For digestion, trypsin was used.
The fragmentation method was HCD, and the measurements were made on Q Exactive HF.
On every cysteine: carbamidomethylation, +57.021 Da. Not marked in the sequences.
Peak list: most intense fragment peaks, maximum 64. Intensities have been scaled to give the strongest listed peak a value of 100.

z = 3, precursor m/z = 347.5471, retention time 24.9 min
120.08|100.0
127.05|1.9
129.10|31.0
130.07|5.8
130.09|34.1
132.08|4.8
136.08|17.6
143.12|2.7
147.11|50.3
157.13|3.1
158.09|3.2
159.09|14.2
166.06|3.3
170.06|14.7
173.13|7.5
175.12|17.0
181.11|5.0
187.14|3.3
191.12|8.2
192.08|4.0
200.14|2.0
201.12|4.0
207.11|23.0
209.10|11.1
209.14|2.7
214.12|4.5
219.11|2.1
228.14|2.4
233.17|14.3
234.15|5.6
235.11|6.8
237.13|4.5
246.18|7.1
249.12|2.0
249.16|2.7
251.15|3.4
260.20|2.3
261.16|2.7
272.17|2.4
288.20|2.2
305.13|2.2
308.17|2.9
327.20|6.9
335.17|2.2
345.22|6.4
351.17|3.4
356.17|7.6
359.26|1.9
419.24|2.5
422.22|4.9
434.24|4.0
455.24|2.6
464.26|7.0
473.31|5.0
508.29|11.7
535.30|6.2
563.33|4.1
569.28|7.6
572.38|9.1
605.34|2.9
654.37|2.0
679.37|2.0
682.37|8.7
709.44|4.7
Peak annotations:
ion	m/z
imm(F)	120.08
y1+	147.11
y1-NH3+	130.09
y1-H2O+	129.10
a2+	233.17
int(AH)	209.10
y5+	572.38
b6+	682.37
int(FA-CO)	191.12
int(FAH)	356.17
y2+	246.18
int(HVNL)	464.26
int(VNL)	327.20
int(AH-CO)	181.11
y4+	473.31
int(AHVN)	422.22
y6+	709.44
int(VN)	214.12
int(HV)	237.13
int(AHV)	308.17
b2+	261.16
int(HV-CO)	209.14
int(FAHV)	455.24
int(NL)	228.14
int(FA)	219.11
int(NL-CO)	200.14
y3+	359.26
Assignment: IFAHVNLVK
Estimated probability: 99%
Elemental formula: C50H81N13O11 | Calculated monoisotopic mass: 1039.6179 Da | Matched intensity: 62% | Residues whose order the peaks leave open: I1-F2